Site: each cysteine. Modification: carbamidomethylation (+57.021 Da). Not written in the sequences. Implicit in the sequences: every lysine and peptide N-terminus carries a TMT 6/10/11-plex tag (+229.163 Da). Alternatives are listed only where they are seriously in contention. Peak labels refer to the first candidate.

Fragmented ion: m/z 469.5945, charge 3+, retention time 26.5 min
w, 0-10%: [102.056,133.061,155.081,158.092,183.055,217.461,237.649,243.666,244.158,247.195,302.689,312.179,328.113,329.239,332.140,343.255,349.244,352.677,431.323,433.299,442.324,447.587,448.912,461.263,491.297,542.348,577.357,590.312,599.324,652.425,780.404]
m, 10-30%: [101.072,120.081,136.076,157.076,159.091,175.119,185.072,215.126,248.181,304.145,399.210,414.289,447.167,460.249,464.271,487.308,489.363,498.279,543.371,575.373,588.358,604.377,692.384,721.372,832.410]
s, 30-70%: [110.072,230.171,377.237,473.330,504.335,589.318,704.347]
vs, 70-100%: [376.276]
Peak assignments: 376.276 -> y1; 504.335 -> y2; 575.373 -> y3; 377.237 -> b1; 589.318 -> b3; 704.347 -> b4; 832.410 -> b5; 487.308 -> y2-NH3; 244.158 -> y2-NH3(2+); 349.244 -> a1; 328.113 -> int PDD; 101.072 -> imm Q; 120.081 -> imm F; 230.171 -> intact tag
Possible peptides:
* FPDDQAQK (very high)
Precursor mass error: +0.7 ppm | From protein: Golgin subfamily A member 4 (Golga4, Q5U4E6) | Residues: 2235-2242 | Protein's organism: Rattus norvegicus | Precursor neutral mass: 1405.762 Da
Probable co-eluting peptide: FSLDSQVSHR/3 at m/z 468.92, with 175.119 -> y1; 312.179 -> y2; 399.210 -> y3; 464.271 -> b2; 498.279 -> y4; 577.357 -> b3; 692.384 -> b4

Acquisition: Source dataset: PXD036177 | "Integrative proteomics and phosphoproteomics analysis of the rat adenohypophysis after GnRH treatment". Organism(s): Rattus norvegicus. The protein sample was treated with trypsin for digestion. Instrument: Q Exactive HF; fragmentation: HCD.